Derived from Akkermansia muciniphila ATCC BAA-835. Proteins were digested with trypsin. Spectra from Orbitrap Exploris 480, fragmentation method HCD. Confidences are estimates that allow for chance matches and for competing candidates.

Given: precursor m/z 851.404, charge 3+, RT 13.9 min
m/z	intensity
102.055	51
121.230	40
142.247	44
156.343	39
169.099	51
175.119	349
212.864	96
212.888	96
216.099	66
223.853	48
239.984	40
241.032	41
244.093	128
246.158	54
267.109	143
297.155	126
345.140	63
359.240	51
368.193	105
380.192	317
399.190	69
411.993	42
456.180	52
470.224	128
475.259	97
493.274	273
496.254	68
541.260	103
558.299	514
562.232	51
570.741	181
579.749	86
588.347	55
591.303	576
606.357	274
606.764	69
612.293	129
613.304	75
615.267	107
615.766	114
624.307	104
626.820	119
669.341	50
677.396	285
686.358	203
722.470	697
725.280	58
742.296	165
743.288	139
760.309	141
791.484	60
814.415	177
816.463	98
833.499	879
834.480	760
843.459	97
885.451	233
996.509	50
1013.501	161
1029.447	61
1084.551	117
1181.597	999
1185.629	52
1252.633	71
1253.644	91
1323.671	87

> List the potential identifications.
NETENTAPATEAAAPAQAQQPATGGR
Conf.: near certain, 99%
Close rivals: n/a

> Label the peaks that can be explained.
102.055 = immonium E; 169.099 = internal AP; 175.119 = y(1); 216.099 = a(2); 244.093 = b(2); 297.155 = internal PAQ; 345.140 = b(3); 368.193 = internal APAQ; 470.224 = internal PATEA; 541.260 = internal PATEAA; 558.299 = y(6); 591.303 = y(12)²⁺; 624.307 = internal PAQAQQ; 626.820 = y(13)²⁺; 686.358 = y(7); 742.296 = b(7)-H2O; 743.288 = b(7)-NH3; 760.309 = b(7); 814.415 = y(8); 885.451 = y(9); 1013.501 = y(10); 1029.447 = b(10); 1084.551 = y(11); 1181.597 = y(12); 1252.633 = y(13); 1253.644 = y(13)+i; 1323.671 = y(14)

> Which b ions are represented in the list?
b2, b3, b7 and b10.